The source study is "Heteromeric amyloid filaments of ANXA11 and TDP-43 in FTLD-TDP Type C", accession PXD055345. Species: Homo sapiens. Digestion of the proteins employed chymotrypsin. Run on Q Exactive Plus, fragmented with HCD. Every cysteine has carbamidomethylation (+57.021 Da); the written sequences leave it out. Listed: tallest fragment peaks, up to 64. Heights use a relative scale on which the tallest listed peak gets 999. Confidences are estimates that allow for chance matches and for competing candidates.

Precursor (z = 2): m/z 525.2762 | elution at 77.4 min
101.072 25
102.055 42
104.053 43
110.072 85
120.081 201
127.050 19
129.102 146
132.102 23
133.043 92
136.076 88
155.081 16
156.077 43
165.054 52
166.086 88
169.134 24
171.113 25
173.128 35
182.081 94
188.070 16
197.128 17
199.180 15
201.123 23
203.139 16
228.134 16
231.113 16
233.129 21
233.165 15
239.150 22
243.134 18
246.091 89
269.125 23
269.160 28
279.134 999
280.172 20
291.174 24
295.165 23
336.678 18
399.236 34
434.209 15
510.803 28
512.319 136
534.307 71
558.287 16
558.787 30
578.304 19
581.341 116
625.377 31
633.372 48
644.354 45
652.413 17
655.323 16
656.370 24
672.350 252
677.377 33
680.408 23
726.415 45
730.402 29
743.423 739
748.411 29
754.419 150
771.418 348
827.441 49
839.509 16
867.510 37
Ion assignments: y1 +Y 182.081, y2 +P 279.134, b3 +REI 399.236, b4 +I 512.319, b5 +C 672.350, b5++ 336.678, b6 +V 771.418, b2-NH3 269.125, b5-NH3 655.323, a5 644.354, a6 743.423, internal-VP-CO 169.134, internal-VP 197.128, internal-EI 243.134, imm(E) 102.055, imm(C(cam)) 133.043, imm(Y) 136.076
Assignment: REIICVPY
Certainty: 0.50
Other possibilities: RELICVPY, probability 0.50
I/L variants: identical fragment masses.
Measured neutral mass: 1048.538 Da